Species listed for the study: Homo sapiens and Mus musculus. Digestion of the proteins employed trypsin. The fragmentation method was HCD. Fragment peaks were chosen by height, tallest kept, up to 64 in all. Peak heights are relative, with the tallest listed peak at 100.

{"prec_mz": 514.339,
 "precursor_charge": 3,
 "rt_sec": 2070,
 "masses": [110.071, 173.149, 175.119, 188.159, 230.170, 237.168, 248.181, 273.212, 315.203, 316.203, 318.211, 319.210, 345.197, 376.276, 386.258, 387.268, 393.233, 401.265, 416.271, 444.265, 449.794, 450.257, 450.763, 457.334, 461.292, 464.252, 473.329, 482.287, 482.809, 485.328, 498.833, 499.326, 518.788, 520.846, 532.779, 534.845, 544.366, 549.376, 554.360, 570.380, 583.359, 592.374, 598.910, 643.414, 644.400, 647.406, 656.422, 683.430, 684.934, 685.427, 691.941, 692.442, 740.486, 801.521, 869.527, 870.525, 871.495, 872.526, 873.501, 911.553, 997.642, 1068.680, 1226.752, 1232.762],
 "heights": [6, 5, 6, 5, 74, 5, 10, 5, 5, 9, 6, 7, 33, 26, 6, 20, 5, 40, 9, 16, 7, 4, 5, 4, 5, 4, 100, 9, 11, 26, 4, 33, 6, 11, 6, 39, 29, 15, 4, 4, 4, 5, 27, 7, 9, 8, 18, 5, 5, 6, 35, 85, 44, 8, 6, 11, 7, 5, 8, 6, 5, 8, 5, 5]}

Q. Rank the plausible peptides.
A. [+229.1629]-DVK[+229.1629]PVAPK[+229.1629] 0.99

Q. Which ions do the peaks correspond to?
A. {"y1": 376.28, "y2": 473.33, "y2²⁺": 237.17, "y3": 544.37, "y5": 740.49, "y6²⁺": 549.38, "y7²⁺": 598.91, "b1": 345.20, "b2": 444.27, "b3": 801.52, "b3²⁺": 401.27, "b4²⁺": 449.79, "b5": 997.64, "b5²⁺": 499.33, "b6": 1068.68, "b6²⁺": 534.85, "a2": 416.27, "VK[+229.1629] internal": 457.33, "cleaved tag": 230.17}